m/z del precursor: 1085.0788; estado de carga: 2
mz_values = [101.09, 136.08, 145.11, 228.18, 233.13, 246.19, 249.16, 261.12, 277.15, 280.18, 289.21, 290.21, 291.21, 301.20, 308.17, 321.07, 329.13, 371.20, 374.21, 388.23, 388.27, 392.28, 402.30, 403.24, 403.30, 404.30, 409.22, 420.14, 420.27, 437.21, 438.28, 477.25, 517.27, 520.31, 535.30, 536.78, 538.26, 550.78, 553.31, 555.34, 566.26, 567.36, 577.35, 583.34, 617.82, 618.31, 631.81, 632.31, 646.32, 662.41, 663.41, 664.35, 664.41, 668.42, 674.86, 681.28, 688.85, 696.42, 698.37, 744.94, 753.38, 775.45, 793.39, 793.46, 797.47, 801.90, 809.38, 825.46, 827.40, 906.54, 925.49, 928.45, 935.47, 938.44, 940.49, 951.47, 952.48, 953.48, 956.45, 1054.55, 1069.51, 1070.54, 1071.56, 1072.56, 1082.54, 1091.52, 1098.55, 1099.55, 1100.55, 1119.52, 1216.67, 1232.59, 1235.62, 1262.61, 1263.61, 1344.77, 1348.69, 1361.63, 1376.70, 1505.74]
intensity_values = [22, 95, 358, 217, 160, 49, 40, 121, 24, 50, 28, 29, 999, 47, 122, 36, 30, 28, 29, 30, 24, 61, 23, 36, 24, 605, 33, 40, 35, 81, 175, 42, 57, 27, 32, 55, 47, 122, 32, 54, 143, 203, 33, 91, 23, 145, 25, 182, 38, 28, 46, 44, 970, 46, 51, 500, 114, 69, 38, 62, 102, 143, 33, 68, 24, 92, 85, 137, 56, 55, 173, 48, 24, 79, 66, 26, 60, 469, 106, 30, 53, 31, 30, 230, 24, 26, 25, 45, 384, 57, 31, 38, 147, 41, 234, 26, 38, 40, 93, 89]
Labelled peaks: y(1) at 291.21, y(2) at 404.30, y(3) at 567.36, y(4) at 664.41, y(5) at 793.46, y(6) at 906.54, y(8) at 1216.67, y(9)++ at 744.94, b(1) at 308.17, b(2) at 437.21, b(3) at 566.26, b(4) at 681.28, b(5) at 953.48, b(6) at 1100.55, b(6)++ at 550.78, b(7) at 1263.61, b(7)++ at 632.31, b(8) at 1376.70, b(8)++ at 688.85, b(9) at 1505.74, b(9)++ at 753.38, b(10)++ at 801.90, y(5)-H2O at 775.45, b(5)-H2O at 935.47, b(6)-H2O at 1082.54, b(10)-NH3++ at 793.39, a(1) at 280.18, a(2) at 409.22, a(3) at 538.26, a(5) at 925.49, a(6) at 1072.56, a(7) at 1235.62, a(8) at 1348.69, int PY-CO at 233.13, int YL-CO at 249.16, int PY at 261.12, int YL at 277.15, int PYL at 374.21, int DK(+144.10) at 388.23, int K(+144.10)F-CO at 392.28, int K(+144.10)F at 420.27, int EDK(+144.10) at 517.27, int DK(+144.10)F at 535.30, int K(+144.10)FY at 583.34, int EEDK(+144.10) at 646.32, int K(+144.10)FYL at 696.42, int DK(+144.10)FY at 698.37, imm(Y) at 136.08, tag ion at 145.11
Hits:
#1 (+144.10)-YEEDK(+144.10)FYLEPYLK(+144.10) (0.99)
Elemental formula: C96[13C]9H153N18[15N]3O28
Calculated mass: 2168.1407 Da
Matched intensity: 75%
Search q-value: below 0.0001
Source protein: Cytochrome b-c1 complex subunit 7 (Uqcrb, Q9D855)
Position in protein: 84-96
Taxon: Mus musculus

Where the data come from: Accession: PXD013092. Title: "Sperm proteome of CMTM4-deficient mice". Sample organism: Mus musculus. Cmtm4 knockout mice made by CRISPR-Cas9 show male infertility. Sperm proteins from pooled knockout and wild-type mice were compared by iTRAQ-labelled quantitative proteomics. Sample conditions: material: sperm; itraq mix: Cmtm4 knockout and wild type. The proteins were cleaved with trypsin. The mass spectrometer used for acquisition was Q Exactive.